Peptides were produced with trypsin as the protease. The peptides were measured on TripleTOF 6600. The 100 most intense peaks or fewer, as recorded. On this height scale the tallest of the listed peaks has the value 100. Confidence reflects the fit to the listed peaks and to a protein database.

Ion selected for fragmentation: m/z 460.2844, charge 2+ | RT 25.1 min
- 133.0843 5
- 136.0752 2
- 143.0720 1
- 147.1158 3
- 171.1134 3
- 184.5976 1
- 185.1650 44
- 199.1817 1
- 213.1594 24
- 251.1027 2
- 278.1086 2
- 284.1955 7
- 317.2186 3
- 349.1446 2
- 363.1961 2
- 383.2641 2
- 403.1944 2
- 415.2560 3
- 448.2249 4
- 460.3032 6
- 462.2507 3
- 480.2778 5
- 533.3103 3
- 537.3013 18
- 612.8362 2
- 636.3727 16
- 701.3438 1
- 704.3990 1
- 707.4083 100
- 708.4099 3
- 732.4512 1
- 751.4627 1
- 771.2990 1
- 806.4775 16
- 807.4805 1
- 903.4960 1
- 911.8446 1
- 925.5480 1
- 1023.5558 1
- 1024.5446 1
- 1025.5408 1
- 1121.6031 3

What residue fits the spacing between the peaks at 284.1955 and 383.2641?
Peak-to-peak difference 99.0686; matches valine (V), residue mass 99.0684.

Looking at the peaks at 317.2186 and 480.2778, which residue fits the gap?
Measured gap 163.0592 versus residue mass 163.0633: a match to tyrosine (Y).

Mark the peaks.
| m/z | ion |
|---|---|
| 707.41 | y7 |
| 185.17 | a2 |
| 213.16 | b2 |
| 537.30 | y5 |
| 636.37 | y6 |
| 806.48 | y8 |
| 284.20 | b3 |
| 480.28 | y4 |
| 317.22 | y3 |
| 171.11 | int(VA) |
| 708.41 | y7 iso1 |
| 136.08 | imm Y |
| 383.26 | b4 |
| 807.48 | y8 iso1 |

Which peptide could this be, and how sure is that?
LVAVGYGIK (secure)